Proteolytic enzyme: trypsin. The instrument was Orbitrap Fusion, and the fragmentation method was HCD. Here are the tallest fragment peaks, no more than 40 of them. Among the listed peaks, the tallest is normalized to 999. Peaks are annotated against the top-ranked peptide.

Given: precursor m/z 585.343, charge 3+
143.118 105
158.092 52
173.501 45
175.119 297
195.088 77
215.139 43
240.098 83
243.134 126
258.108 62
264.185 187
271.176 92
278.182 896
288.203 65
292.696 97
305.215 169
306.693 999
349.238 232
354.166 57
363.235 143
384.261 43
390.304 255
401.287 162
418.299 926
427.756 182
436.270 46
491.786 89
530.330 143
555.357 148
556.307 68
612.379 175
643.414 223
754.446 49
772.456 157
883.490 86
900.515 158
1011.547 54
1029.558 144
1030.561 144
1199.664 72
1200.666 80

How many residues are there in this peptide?
Number of residues: 12.

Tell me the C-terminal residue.
The residue is arginine (R).

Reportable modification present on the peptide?
Yes. To report: a TMTpro tag on the N-terminus.

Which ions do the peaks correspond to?
y1 = 175.119; y2 = 288.203; y3 = 401.287; y4 = 530.330; y5 = 643.414; y6 = 772.456; y7 = 900.515; y8 = 1029.558; y10 = 1199.664; b1 = 418.299; b2 = 555.357; b2²⁺ = 278.182; b3 = 612.379; b3²⁺ = 306.693; b4²⁺ = 363.235; b5²⁺ = 427.756; b6²⁺ = 491.786; b7²⁺ = 556.307; y1-NH3 = 158.092; y2-NH3 = 271.176; y3-NH3 = 384.261; y6-H2O = 754.446; y7-NH3 = 883.490; y8-H2O = 1011.547; a1 = 390.304; HG internal = 195.088; LE-CO internal = 215.139; EQ-H2O internal = 240.098; LE internal = 243.134; EQ internal = 258.108; cleaved tag = 305.215; y8 M+1 = 1030.561; y10 M+1 = 1200.666

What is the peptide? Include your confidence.
(+304.21)-IHGLEQELELLR
Certainty: very high, 99%

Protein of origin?
5-azacytidine-induced protein 2 (Azi2, Q4KMA0), residues 170 to 181.

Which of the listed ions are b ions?
b1, b2, b3, b4, b5, b6 and b7.

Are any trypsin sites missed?
No site was missed.